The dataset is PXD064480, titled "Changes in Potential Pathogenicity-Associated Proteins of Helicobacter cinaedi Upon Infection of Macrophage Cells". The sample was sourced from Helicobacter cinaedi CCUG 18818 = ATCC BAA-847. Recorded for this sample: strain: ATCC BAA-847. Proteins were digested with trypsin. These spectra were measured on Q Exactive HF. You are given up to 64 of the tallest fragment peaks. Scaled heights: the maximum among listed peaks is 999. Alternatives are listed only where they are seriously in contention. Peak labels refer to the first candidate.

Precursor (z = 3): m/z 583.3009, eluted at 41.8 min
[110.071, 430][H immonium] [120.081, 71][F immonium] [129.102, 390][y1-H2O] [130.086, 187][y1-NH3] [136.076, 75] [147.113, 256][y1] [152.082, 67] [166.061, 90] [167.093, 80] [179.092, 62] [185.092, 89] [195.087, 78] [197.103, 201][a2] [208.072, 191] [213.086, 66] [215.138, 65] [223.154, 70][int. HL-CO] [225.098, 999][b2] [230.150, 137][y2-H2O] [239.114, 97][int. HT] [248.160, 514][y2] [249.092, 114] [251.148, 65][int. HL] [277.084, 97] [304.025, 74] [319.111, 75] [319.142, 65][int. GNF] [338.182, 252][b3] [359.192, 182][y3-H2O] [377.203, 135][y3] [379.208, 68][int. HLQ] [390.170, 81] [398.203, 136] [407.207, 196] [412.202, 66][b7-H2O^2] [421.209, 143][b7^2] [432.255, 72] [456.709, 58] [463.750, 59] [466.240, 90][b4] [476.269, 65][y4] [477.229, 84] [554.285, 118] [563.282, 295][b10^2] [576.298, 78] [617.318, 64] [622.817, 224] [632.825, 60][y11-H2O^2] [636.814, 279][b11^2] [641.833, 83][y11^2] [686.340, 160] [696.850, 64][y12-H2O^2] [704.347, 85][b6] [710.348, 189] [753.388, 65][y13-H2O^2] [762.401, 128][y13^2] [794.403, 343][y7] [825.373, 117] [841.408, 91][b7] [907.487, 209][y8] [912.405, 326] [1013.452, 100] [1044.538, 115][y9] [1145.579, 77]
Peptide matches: {"SHLQHTHIGNFVETK": "confident, 99%"}
Chemical formula: C77H118N24O23 | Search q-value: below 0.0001 | Source protein: Bifunctional protein GlmU (glmU, A0ABN0BD29) | Precursor neutral mass: 1746.881 Da | Order not fixed by the main ion series: S1-H2, H5-T6, G9-N10
Probable co-eluting peptide: M(ox)EIENTTSDYDREK [z=3] - b2 at 277.08 | b3 at 390.17 | y3 at 432.26 | y5 at 710.35 | y6 at 825.37 | y7 at 912.41 | y8 at 1013.45